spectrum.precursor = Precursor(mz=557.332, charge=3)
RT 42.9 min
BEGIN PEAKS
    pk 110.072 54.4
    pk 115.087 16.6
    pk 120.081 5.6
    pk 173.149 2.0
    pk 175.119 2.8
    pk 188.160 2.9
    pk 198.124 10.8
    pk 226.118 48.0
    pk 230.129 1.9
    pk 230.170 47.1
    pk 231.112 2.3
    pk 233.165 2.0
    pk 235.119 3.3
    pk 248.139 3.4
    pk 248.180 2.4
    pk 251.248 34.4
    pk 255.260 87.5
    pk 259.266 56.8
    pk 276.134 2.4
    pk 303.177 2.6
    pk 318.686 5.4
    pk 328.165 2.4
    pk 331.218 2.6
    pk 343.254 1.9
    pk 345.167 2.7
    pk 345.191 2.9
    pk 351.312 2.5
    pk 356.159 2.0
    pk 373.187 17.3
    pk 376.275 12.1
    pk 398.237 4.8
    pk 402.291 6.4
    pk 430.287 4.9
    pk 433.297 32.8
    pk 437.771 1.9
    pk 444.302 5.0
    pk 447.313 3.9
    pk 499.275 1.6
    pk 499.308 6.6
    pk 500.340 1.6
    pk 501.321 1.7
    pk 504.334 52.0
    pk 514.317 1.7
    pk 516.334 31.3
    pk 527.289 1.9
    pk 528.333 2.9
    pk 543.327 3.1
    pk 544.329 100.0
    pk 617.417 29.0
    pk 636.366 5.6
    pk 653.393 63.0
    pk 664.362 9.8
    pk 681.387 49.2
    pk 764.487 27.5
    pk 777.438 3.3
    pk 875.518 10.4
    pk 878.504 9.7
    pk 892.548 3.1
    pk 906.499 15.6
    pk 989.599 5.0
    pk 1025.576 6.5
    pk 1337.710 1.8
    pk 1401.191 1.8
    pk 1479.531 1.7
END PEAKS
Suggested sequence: (tmt)-K(lac)NHPQFLAGK(tmt), 0.75 or other, 0.25
Annotation: Imm-H at 110.072 | Imm-F at 120.081 | PQ-28 internal at 198.124 | PQ internal at 226.118 | cleaved tag at 230.170 | HP internal at 235.119 | QF-28 internal at 248.139 | QF internal at 276.134 | PQF internal at 373.187 | y1 at 376.275 | a1 at 402.291 | b1 at 430.287 | y2 at 433.297 | y3 at 504.334 | a2 at 516.334 | b6^2 at 527.289 | b2 at 544.329 | y4 at 617.417 | a3 at 653.393 | b3-17 at 664.362 | b3 at 681.387 | y5 at 764.487 | y6-17 at 875.518 | a5 at 878.504 | y6 at 892.548 | b5 at 906.499 | y7 at 989.599

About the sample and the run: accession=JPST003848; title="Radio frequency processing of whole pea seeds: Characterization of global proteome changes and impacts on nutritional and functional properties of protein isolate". Sample source (organism): Lathyrus oleraceus subsp. oleraceus. Proteins were proteolysed with trypsin. Mass spectrometer used: Q Exactive.